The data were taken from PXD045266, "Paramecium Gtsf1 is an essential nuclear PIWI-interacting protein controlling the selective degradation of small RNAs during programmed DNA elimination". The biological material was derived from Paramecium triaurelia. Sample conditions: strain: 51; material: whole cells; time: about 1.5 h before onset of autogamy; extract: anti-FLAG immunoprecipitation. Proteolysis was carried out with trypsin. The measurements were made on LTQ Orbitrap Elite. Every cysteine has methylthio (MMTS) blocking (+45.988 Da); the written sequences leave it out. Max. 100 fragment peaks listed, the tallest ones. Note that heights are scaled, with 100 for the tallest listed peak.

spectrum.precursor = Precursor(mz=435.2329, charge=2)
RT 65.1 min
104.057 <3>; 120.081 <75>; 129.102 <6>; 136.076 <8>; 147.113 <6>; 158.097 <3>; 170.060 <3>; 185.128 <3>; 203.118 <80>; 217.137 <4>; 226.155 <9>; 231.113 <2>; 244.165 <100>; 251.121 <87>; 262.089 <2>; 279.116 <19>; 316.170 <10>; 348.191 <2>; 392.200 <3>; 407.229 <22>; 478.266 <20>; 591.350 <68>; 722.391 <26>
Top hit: FMLAYPK
Match confidence: 99%
Modified residues: none; Molecular formula: C43H64N8O9S; Monoisotopic mass: 868.4517 Da; Precursor mass error: -0.5 ppm; Share of listed intensity explained: 83%; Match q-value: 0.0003; Neutral mass: 868.451 Da
Marked peaks: 244.165 [y2], 251.121 [a2], 120.081 [immonium F], 591.350 [y5], 722.391 [y6], 407.229 [y3], 478.266 [y4], 279.116 [b2], 316.170 [internal MLA], 226.155 [y2-H2O], 136.076 [immonium Y], 147.113 [y1], 129.102 [y1-H2O], 185.128 [internal LA], 392.200 [b3], 348.191 [internal LAY]